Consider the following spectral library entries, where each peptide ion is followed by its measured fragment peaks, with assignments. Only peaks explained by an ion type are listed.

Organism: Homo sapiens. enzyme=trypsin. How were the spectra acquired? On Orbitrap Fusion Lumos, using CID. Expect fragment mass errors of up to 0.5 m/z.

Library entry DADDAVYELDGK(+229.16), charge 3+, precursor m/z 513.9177
274.7 144 y3++
331.2 201 y4++
376.2 155 y1
395.8 150 y5++
433.3 590 y2
434.3 84 y2 M+1
440.2 88 b8++
468.3 452 y6-H2O++
477.3 903 y6++
496.5 999 b9++
526.9 76 y7++
530.3 117 y3-H2O
548.3 539 y3
549.2 111 y3 M+1
554.4 116 b10++
569.2 47 b6-H2O
582.8 90 b11++
587.2 791 b6
588.2 143 b6 M+1
661.3 39 y4
677.4 93 y10++
750.2 115 b7
879.3 359 b8
880.3 93 b8 M+1
992.4 70 b9
Confidence: very high, 99%

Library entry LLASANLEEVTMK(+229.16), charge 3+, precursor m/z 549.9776
199.2 54 a2
227.2 69 b2
254.1 70 y2++
304.7 197 y3++
376.3 999 y1
377.3 93 y1 M+1
471.2 74 b9++
489.3 98 y2-H2O
507.3 509 y2
508.4 82 y2 M+1
520.9 312 b10++
544.0 136 p-H2O+++
562.5 303 b11-H2O++
571.4 775 b11++
596.6 95 y8++
608.3 356 y3
609.3 76 y3 M+1
627.8 400 b12-H2O++
636.9 260 b12++
676.1 48 y10++
702.6 134 y11-H2O++
711.5 178 y11++
941.5 188 b9
942.4 53 b9 M+1
1040.5 114 b10
1123.6 107 b11-H2O
1141.6 67 b11
Confidence: very high, 99%